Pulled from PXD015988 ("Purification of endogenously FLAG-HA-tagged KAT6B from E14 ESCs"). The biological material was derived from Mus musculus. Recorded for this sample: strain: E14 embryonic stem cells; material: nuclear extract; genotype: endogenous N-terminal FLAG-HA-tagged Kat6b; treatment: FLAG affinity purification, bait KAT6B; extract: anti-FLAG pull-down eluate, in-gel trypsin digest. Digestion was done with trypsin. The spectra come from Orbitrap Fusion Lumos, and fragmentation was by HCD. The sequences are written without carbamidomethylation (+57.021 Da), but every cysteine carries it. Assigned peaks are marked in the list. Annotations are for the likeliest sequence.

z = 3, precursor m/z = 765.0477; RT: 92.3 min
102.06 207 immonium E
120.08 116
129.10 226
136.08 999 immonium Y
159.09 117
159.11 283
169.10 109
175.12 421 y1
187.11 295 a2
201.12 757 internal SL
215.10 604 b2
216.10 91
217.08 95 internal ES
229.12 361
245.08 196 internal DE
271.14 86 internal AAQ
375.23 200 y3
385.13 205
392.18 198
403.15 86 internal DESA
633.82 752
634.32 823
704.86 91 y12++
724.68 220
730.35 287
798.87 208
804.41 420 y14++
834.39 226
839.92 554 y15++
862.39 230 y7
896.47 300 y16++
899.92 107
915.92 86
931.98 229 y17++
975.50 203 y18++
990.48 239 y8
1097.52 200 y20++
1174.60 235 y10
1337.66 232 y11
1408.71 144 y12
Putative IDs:
#1 VDESALAAQAYALKEENDSLR (firm, 99%)
PTMs: none; Formula: C97H157N27O37; Theoretical neutral mass: 2292.1234 Da; Matched intensity: 61%; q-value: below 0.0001; Observed mass: 2292.121 Da; Stretches of unproven order: A8-Q9, A12-L13, E15-D18, S19-L20